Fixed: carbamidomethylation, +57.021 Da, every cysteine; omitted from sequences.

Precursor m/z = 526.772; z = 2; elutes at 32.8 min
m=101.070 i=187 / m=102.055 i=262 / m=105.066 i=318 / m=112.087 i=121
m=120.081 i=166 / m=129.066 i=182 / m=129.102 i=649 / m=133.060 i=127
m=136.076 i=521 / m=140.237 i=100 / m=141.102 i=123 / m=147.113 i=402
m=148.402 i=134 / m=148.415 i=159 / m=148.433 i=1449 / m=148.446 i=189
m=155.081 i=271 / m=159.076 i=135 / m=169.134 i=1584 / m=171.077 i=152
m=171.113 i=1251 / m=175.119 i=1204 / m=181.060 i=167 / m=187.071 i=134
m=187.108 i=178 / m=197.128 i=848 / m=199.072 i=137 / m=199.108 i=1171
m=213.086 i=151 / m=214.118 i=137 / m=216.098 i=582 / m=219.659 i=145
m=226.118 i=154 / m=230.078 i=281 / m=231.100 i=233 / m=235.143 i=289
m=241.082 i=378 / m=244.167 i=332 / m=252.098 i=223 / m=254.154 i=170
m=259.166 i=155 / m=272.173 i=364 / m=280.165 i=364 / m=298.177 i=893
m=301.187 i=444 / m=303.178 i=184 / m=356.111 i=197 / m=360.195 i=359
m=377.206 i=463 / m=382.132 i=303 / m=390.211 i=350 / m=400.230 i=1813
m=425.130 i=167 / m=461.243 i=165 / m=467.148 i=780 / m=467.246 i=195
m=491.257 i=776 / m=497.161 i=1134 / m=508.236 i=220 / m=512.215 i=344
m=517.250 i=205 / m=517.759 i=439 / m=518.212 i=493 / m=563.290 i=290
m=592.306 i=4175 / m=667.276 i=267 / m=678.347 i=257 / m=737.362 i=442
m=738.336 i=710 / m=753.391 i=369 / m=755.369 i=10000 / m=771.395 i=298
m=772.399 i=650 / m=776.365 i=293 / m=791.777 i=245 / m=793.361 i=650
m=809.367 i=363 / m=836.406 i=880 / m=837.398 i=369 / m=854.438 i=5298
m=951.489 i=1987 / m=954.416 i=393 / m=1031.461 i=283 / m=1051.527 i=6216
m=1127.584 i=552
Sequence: TPVYTTSQR (99%)
Mods: none; Share of listed intensity explained: 55%; Backbone bonds with an ion: 8 of 8; Protein: Uncharacterized protein (g.7156, A0A1B6FAD1); Location: 1275-1283; Measured neutral mass: 1051.529 Da
Explained peaks: 101.07 -> Q immonium, 112.09 -> R-NH3 immonium, 136.08 -> Y immonium, 169.13 -> internal PV-CO, 171.11 -> a2, 175.12 -> y1, 197.13 -> internal PV, 199.11 -> b2, 216.10 -> internal SQ, 280.17 -> b3-H2O, 298.18 -> b3, 303.18 -> y2, 360.20 -> internal PVY, 390.21 -> y3, 461.24 -> b4, 467.25 -> y8-H2O++, 491.26 -> y4, 592.31 -> y5, 737.36 -> y6-H2O, 738.34 -> y6-NH3, 755.37 -> y6, 854.44 -> y7, 951.49 -> y8

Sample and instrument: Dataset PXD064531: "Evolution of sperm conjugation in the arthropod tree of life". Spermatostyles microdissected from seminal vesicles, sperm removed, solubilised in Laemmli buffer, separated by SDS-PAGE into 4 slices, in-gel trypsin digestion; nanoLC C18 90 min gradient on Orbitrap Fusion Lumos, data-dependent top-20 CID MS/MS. The sample: organism: Cuerna striata; material: spermatostyles (pooled from several males); extract: SDS-PAGE gel slice, in-gel tryptic digest; fraction: gel slice 3. Digestion: trypsin. The mass spectrometer was Orbitrap Fusion Lumos.